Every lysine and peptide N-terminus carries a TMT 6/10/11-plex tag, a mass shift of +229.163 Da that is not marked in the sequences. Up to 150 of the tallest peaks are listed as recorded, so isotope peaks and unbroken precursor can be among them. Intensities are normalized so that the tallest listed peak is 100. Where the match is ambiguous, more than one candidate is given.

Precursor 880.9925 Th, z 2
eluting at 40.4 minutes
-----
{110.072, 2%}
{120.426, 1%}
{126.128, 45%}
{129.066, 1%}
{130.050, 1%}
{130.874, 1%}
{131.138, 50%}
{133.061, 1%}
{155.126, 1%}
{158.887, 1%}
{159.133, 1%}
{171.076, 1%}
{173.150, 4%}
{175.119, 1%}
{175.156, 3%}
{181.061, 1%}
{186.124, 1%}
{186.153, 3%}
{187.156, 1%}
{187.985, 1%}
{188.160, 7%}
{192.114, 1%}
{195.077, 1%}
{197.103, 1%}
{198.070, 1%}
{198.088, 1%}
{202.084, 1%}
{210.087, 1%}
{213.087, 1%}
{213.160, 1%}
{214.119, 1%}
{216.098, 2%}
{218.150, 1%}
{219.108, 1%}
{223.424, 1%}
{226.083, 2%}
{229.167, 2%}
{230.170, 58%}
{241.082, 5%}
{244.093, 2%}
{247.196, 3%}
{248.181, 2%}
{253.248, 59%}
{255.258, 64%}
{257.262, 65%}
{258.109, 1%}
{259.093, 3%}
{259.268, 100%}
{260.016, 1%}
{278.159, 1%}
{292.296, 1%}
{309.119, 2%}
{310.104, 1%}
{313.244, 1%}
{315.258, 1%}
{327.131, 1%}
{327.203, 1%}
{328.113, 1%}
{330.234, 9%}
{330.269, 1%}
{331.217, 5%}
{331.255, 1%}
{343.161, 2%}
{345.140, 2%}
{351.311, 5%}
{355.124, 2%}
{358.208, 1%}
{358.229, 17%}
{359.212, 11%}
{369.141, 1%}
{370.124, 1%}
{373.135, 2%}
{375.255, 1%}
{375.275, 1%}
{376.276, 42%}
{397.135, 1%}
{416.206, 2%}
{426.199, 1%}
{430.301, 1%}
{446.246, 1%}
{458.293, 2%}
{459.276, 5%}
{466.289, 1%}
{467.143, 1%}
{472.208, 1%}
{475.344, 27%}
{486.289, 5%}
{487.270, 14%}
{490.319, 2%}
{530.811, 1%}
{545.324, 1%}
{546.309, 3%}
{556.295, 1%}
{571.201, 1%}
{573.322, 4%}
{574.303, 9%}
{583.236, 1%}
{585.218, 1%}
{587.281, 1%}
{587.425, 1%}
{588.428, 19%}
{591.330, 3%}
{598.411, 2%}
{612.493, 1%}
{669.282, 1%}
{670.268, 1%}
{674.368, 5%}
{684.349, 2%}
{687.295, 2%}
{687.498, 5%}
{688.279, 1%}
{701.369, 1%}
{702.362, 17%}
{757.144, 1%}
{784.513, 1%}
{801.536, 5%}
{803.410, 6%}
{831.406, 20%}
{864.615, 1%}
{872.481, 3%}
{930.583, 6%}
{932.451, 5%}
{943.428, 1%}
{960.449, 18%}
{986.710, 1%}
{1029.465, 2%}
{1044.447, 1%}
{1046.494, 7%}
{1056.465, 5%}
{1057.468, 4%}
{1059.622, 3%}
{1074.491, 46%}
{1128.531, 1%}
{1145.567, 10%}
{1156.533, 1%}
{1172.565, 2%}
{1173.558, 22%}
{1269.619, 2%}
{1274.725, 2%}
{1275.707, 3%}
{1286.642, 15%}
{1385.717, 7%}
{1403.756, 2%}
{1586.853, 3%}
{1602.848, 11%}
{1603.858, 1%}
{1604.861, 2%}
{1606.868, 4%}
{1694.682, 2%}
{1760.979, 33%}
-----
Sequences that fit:
* QQ[Deamidated]SQEENVIVK [fair, 75%]
* QQSQ[Deamidated]EENVIVK [speculative, 20%]
Measured neutral mass: 1759.970 Da
Identified fragments (top candidate):
* 126.128 = reporter
* 131.138 = reporter
* 230.170 = cleaved tag
* 327.131 = int(Q[Deamidated]SQ-H2O)
* 327.203 = int(NVI)
* 330.234 = a1
* 343.161 = int(ENV)
* 345.140 = int(Q[Deamidated]SQ)
* 355.124 = int(EEN-H2O)
* 358.229 = b1
* 373.135 = int(EEN)
* 376.276 = y1
* 459.276 = a2
* 475.344 = y2
* 487.270 = b2
* 546.309 = a3
* 556.295 = b3-H2O
* 574.303 = b3
* 588.428 = y3
* 674.368 = a4
* 684.349 = b4-H2O
* 687.498 = y4
* 702.362 = b4
* 784.513 = y5-NH3
* 801.536 = y5
* 803.410 = a5
* 831.406 = b5
* 872.481 = precursor-NH3++
* 930.583 = y6
* 932.451 = a6
* 943.428 = b6-NH3
* 960.449 = b6
* 1046.494 = a7
* 1059.622 = y7
* 1074.491 = b7
* 1145.567 = a8
* 1156.533 = b8-NH3
* 1173.558 = b8
* 1269.619 = b9-NH3
* 1274.725 = y9
* 1286.642 = b9
* 1385.717 = b10
* 1403.756 = y10
* 1760.979 = precursor

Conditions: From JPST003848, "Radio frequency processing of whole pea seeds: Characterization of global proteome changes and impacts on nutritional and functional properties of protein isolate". This sample is of Lathyrus oleraceus subsp. oleraceus origin. Sample details: material: seed protein isolate. Protein cleavage by trypsin. Instrument used: Q Exactive.